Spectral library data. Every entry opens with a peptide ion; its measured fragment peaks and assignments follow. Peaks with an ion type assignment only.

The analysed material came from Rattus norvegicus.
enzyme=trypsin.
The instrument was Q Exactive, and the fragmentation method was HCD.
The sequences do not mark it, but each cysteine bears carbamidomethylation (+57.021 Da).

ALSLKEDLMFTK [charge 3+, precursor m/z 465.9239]
147.11	50% "y1"
157.13	100% "a2"
185.13	23% "b2"
230.15	7% "y2-H2O"
248.16	22% "y2"
367.23	14% "b4-H2O"
395.23	16% "y3"
526.27	13% "y4"
606.32	8% "y10^2"
883.42	27% "y7"
1011.51	21% "y8"
Estimated confidence: 99%

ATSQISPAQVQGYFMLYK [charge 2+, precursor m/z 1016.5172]
145.10	17% "a2"
147.11	22% "y1"
155.08	11% "b2-H2O"
173.09	35% "b2"
185.09	10% "int(SP)"
198.09	11% "int(SQ-H2O)"
201.12	14% "int(IS)"
216.10	57% "int(SQ)"
242.11	14% "b3-H2O"
242.15	16% "int(QI)"
297.16	21% "int(PAQ)"
310.18	25% "y2"
317.14	10% "int(TSQ)"
329.18	15% "int(SQI)"
370.17	32% "b4-H2O"
384.19	11% "int(SPAQ)"
388.18	37% "b4"
396.23	11% "int(PAQV)"
473.27	17% "a5"
501.27	23% "b5"
524.28	15% "int(PAQVQ)"
554.30	11% "y4"
570.28	14% "b6-H2O"
701.37	17% "y5"
921.45	30% "y7"
1032.47	9% "y8-NH3"
1049.50	28% "y8"
1148.57	23% "y9"
1259.61	10% "y10-NH3"
1347.67	11% "y11"
1444.73	100% "y12"
1531.76	85% "y13"
1644.86	14% "y14"
Estimated confidence: 99%